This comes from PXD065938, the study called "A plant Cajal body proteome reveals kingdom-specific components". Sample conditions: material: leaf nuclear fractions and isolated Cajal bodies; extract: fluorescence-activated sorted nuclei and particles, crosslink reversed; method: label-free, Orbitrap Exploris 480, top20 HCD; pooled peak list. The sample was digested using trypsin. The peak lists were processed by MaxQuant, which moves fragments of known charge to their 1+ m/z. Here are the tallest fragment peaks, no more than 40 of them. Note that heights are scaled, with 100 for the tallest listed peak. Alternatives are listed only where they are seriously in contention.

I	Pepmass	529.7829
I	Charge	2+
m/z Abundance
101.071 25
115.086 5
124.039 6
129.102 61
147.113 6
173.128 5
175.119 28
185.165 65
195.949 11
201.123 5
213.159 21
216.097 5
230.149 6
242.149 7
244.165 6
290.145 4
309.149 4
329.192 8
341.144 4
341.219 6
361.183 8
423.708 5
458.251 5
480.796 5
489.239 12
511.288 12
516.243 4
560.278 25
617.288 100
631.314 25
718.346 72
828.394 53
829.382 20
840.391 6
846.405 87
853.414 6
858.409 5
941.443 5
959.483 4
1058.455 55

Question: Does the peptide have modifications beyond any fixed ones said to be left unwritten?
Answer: No modification to report.

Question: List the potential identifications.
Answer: VIQSAAQADR
ID confidence: 99%

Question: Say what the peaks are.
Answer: Q immonium (101.071), y1 (175.119), a2 (185.165), b2 (213.159), int. QS (216.097), int. IQ (242.149), y2 (290.145), b3 (341.219), y3 (361.183), y8(2+) (423.708), y4 (489.239), y5 (560.278), y6 (631.314), y7 (718.346), y8-H2O (828.394), y8-NH3 (829.382), y8 (846.405), y9 (959.483)

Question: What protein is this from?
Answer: Nuclear pore complex protein GP210 (LOC107797811, A0A1S4AHP8, Nicotiana tabacum), residues 818 to 827; number of other genes with the same peptide: 3.

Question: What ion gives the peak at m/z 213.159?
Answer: m/z 213.159 corresponds to b2, i.e. the first 2 residues (VI), charge 1+.

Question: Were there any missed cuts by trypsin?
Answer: There are none.